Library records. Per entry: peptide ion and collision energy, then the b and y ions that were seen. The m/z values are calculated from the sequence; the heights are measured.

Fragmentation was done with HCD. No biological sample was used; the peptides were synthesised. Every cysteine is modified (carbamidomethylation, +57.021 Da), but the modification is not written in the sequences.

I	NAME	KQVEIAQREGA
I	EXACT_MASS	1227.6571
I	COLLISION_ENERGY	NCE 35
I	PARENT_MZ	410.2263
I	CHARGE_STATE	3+
147.076|11.2 = y2
356.229|14.6 = b3
432.220|35.8 = y4
485.272|57.5 = b4
560.279|100.0 = y5
598.356|32.5 = b5
631.316|94.2 = y6
744.400|10.9 = y7

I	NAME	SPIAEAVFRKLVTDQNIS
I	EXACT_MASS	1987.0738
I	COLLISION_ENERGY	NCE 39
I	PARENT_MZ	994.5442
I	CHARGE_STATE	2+
185.092|100.0 = b2
219.134|4.7 = y2
298.176|81.2 = b3
369.213|62.2 = b4
498.256|36.9 = b5
569.293|34.4 = b6
606.859|9.5 = b11++
656.393|6.1 = b12++
668.361|12.6 = b7
764.430|12.4 = b14++
828.459|3.8 = b15++
885.481|11.1 = b16++
971.531|13.8 = b9
1099.626|26.7 = b10
1173.659|5.9 = y10
1212.710|22.0 = b11
1311.778|16.9 = b12
1320.727|13.0 = y11
1419.795|9.6 = y12
1490.833|17.2 = y13
1527.853|22.8 = b14
1619.875|7.6 = y14
1690.912|13.9 = y15

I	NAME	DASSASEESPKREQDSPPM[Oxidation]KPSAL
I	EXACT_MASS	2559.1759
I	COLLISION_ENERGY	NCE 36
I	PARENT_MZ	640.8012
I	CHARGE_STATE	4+
132.102|16.2 = y1
187.071|100.0 = b2
203.139|7.9 = y2
274.103|16.5 = b3
290.171|6.9 = y3
380.207|3.7 = y7++
387.224|62.3 = y4
428.733|28.5 = y8++
472.250|3.2 = y9++
515.319|11.8 = y5
638.319|5.0 = y17+++
662.354|3.8 = y6
681.333|5.6 = y18+++
710.344|21.6 = y19+++
734.023|26.4 = y20+++
736.364|5.7 = y13++
759.407|20.2 = y7
763.034|19.4 = y21+++
792.045|34.4 = y22+++
848.938|15.8 = y15++
856.460|17.1 = y8
892.454|13.7 = y16++
943.492|12.2 = y9
956.975|8.8 = y17++
1021.497|7.3 = y18++
1065.013|8.5 = y19++
1187.563|4.3 = y22++

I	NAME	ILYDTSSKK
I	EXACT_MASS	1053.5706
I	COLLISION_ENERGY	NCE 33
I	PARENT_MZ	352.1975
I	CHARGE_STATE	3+
147.113|24.4 = y1
227.175|10.4 = b2
275.208|37.9 = y2
362.240|34.5 = y3
414.709|5.2 = y7++
449.272|38.4 = y4
550.320|70.9 = y5
665.346|100.0 = y6
828.410|36.7 = y7

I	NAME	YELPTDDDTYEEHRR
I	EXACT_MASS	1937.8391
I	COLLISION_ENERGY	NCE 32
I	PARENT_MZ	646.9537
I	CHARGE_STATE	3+
175.119|6.2 = y1
234.643|1.0 = y3++
293.113|53.6 = b2
299.164|0.6 = y4++
406.197|2.5 = b3
468.279|2.9 = y3
495.741|12.3 = y7++
553.255|13.5 = y8++
597.322|2.0 = y4
610.768|12.2 = y9++
668.282|7.4 = y10++
718.805|15.9 = y11++
767.332|100.0 = y12++
823.874|29.3 = y13++
888.395|4.8 = y14++
889.427|2.3 = y6
990.475|2.2 = y7

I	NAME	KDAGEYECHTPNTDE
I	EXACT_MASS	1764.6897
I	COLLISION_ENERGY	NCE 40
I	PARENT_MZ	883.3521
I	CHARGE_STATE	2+
148.060|26.2 = y1
244.129|83.3 = b2
263.087|44.9 = y2
315.166|37.1 = b3
364.135|17.3 = y3
372.188|9.4 = b4
478.178|17.8 = y4
501.230|30.1 = b5
545.717|12.9 = b9++
575.231|100.0 = y5
596.240|12.2 = b10++
664.294|18.3 = b6
676.278|19.4 = y6
701.788|2.7 = b12++
793.336|23.8 = b7
813.337|7.5 = y7
819.305|16.1 = y14++
953.367|25.9 = b8
973.368|5.7 = y8
1090.426|20.8 = b9
1102.411|2.6 = y9
1191.474|17.2 = b10
1265.474|2.9 = y10

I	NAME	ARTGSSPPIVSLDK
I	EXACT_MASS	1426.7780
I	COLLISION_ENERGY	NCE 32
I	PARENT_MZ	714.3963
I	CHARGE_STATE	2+
147.113|41.6 = y1
228.146|7.1 = b2
262.140|80.0 = y2
329.169|58.9 = b7++
375.224|25.9 = y3
377.696|72.7 = b8++
434.238|17.0 = b9++
462.256|79.5 = y4
473.247|6.5 = b5
483.772|28.9 = b10++
527.288|24.0 = b11++
560.279|42.9 = b6
561.324|33.6 = y5
657.331|2.0 = b7
771.461|7.9 = y7
867.468|100.0 = b9
868.514|30.6 = y8
955.546|3.1 = y9
966.537|67.4 = b10
1042.578|2.0 = y10
1053.569|46.0 = b11
1099.599|6.8 = y11
1166.653|32.5 = b12
1200.647|12.0 = y12
1281.680|65.7 = b13

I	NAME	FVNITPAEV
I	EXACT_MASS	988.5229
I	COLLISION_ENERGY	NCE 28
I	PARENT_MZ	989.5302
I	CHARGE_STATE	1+
247.129|4.3 = y2
247.144|5.3 = b2
318.166|3.4 = y3
361.187|50.8 = b3
415.219|100.0 = y4
474.271|18.4 = b4
516.266|35.1 = y5
575.319|39.0 = b5
629.350|1.6 = y6
672.372|2.5 = b6
743.393|4.4 = y7
743.409|4.4 = b7
872.451|4.8 = b8

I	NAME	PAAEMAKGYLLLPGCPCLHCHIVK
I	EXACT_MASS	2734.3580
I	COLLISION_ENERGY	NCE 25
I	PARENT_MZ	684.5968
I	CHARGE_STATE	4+
147.113|5.7 = y1
169.097|10.4 = b2
240.134|3.2 = b3
246.181|3.9 = y2
369.177|4.1 = b4
460.221|2.6 = b9++
493.234|16.7 = y12+++
500.217|2.9 = b5
516.763|6.3 = b10++
530.928|3.0 = y13+++
571.254|9.1 = b6
573.305|14.4 = b11++
582.294|3.2 = y9++
629.847|11.9 = b12++
656.355|2.1 = y5
662.310|6.3 = y10++
679.679|2.5 = y17+++
690.820|5.3 = y11++
739.347|100.0 = y12++
756.371|2.9 = b8
786.899|2.5 = b15++
789.737|3.0 = y20+++
793.414|3.8 = y6
795.889|14.7 = y13++
852.431|10.5 = y14++
856.430|11.6 = y22+++
880.109|7.3 = y23+++
908.973|4.0 = y15++
919.434|3.6 = b9
1032.518|4.1 = b10
1145.602|6.4 = b11
1163.581|2.3 = y9
1258.686|4.2 = b12

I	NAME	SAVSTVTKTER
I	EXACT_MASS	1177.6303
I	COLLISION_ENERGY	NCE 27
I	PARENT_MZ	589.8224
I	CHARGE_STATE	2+
159.076|20.0 = b2
175.119|8.4 = y1
258.145|22.1 = b3
345.177|8.7 = b4
405.209|11.6 = y3
417.738|11.9 = y7++
446.225|3.5 = b5
461.254|47.5 = y8++
510.788|63.8 = y9++
533.304|10.4 = y4
546.306|12.4 = y10++
634.352|42.9 = y5
733.420|29.3 = y6
834.468|31.9 = y7
921.500|100.0 = y8
1020.568|15.9 = y9

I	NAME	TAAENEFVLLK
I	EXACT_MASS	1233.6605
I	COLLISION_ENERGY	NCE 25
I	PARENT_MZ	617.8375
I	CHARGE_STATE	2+
147.113|17.7 = y1
173.092|84.2 = b2
244.129|26.5 = b3
260.197|15.5 = y2
373.172|10.1 = b4
373.281|23.6 = y3
431.755|2.0 = y7++
472.349|8.1 = y4
487.215|2.5 = b5
496.277|2.8 = y8++
531.795|20.9 = y9++
567.314|6.6 = y10++
616.257|2.5 = b6
619.418|18.2 = y5
748.460|13.5 = y6
763.326|1.5 = b7
862.394|3.2 = b8
862.503|46.9 = y7
975.478|3.3 = b9
991.546|38.4 = y8
1062.583|100.0 = y9
1088.562|2.0 = b10
1133.620|5.9 = y10

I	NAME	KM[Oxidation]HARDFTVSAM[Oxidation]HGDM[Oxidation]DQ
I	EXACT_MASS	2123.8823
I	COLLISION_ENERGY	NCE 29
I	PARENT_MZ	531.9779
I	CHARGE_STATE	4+
147.076|27.0 = y1
276.138|2.0 = b2
378.185|4.0 = b6++
397.198|2.0 = b10+++
451.719|3.6 = b7++
502.243|20.1 = b8++
534.582|2.4 = b14+++
551.777|15.5 = b9++
572.924|55.5 = b15+++
595.293|6.2 = b10++
621.936|38.4 = b16+++
630.811|3.7 = b11++
660.278|100.0 = b17+++
704.329|2.0 = b12++
772.858|2.0 = b13++